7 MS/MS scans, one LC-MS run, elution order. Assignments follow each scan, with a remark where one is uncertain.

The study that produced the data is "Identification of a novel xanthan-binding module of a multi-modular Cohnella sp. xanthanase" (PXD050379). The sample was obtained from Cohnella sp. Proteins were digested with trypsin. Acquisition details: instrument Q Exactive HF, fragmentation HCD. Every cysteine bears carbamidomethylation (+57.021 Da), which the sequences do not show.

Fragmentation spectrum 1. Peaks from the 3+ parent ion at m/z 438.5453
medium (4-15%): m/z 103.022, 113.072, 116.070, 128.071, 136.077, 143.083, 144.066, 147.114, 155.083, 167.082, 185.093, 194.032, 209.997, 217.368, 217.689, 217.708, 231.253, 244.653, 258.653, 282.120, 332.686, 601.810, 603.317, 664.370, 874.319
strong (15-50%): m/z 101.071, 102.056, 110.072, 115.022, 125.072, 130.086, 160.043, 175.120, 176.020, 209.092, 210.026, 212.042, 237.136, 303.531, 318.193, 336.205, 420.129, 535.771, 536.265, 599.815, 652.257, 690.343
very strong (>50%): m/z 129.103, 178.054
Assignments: no ion series assigned
Ranking: unidentified

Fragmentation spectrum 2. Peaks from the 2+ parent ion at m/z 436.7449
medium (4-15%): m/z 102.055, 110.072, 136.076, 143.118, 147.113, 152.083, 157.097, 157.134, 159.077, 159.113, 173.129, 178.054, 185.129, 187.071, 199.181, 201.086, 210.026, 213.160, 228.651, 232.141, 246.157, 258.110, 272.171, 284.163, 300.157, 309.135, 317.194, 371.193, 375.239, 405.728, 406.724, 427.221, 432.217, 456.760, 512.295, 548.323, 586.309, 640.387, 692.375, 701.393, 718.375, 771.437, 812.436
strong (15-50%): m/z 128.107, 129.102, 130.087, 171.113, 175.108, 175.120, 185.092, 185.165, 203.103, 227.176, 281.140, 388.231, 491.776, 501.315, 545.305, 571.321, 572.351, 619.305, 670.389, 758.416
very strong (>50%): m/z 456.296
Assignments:
  175.120 y1 +R
  246.157 y2 +A
  456.296 y4 +PI
  228.651 y4^2
  571.321 y5 +D
  670.389 y6 +V
  771.437 y7 +T
  203.103 b2 +TT
  185.092 b2-H2O
  284.163 b3-H2O
  175.108 a2
Ranking:
1. TTVDPIAR (95%)

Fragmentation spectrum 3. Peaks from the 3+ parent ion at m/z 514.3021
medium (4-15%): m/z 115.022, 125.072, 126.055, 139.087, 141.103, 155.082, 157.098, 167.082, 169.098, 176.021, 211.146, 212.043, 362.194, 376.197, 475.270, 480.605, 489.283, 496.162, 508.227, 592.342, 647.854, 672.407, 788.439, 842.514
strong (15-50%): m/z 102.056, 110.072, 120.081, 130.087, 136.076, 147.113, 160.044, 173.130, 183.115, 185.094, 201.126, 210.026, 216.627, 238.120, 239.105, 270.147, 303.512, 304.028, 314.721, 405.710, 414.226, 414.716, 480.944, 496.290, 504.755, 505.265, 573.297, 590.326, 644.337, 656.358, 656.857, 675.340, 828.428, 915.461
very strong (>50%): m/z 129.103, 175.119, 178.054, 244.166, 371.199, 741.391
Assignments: no ion series assigned
Ranking: no reliable match

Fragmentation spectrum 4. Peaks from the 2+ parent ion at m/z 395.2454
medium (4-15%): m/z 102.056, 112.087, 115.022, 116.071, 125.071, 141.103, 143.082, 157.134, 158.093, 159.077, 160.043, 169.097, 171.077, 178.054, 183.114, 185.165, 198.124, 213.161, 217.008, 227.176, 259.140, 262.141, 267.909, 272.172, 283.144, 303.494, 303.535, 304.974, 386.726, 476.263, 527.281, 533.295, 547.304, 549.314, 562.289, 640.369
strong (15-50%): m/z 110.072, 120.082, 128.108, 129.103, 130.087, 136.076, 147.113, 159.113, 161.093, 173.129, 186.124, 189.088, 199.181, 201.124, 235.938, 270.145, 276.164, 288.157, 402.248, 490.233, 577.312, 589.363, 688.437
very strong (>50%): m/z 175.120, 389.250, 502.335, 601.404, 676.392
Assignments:
  175.120 y1 +R
  276.164 y2 +T
  389.250 y3 +L
  502.335 y4 +L
  601.404 y5 +V
  688.437 y6 +S
  189.088 b2 +TS
  288.157 b3 +V
  158.093 y1-NH3
  259.140 y2-NH3
  171.077 b2-H2O
  270.145 b3-H2O
  161.093 a2
  386.726 p-NH3^2
  112.087 Imm-R-NH3
Ranking:
1. TSVLLTR (98%)

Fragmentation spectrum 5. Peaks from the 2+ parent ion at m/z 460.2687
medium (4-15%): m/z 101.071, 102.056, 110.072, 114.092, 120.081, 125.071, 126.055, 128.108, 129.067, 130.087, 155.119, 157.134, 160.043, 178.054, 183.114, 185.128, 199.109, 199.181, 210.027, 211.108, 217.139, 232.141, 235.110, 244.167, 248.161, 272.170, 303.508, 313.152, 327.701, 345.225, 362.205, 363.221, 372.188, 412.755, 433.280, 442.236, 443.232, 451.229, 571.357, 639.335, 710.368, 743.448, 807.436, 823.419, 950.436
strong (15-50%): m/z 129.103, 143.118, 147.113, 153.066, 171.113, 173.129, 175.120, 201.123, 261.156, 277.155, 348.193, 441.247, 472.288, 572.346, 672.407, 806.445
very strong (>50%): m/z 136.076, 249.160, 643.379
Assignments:
  147.113 y1 +K
  261.156 y2 +N
  362.205 y3 +T
  572.346 y5 +IP
  643.379 y6 +A
  806.445 y7 +Y
  277.155 b2 +LY
  348.193 b3 +A
  129.103 y1-H2O
  130.087 y1-NH3
  441.247 y4-H2O
  442.236 y4-NH3
  249.160 a2
  157.134 int. AI-CO
  171.113 int. PT-CO
  185.128 int. AI
  199.109 int. PT
  235.110 int. YA
  313.152 int. PTN
  136.076 Imm-Y
Ranking:
1. LYAIPTNK (90%)

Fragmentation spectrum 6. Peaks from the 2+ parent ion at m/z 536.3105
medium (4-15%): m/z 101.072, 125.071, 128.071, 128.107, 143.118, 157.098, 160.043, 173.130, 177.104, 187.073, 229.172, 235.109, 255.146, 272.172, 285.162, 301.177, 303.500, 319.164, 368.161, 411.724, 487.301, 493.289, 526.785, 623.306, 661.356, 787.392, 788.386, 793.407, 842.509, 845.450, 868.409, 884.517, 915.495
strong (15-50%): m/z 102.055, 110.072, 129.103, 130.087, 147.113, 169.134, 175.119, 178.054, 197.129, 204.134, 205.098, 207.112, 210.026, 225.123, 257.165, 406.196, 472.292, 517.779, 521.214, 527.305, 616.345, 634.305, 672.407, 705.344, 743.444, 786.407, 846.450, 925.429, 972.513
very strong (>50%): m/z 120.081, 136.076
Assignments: no ion series assigned
Ranking: unassigned

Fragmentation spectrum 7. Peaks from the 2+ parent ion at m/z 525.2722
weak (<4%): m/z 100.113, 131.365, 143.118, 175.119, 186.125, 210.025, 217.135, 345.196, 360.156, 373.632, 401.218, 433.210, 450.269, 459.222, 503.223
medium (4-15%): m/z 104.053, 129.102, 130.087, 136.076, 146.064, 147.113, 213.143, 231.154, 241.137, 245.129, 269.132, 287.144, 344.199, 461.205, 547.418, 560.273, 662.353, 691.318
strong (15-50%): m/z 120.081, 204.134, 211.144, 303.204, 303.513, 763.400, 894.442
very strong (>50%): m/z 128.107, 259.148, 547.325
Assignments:
  147.113 y1 +K
  204.134 y2 +G
  303.204 y3 +V
  450.269 y4 +F
  547.325 y5 +P
  503.223 b3 +CWR
  129.102 y1-H2O
  130.087 y1-NH3
  186.125 y2-H2O
  344.199 int. PFV
  401.218 int. PFVG
  120.081 Imm-F
Ranking:
1. CWRPFVGK (85%)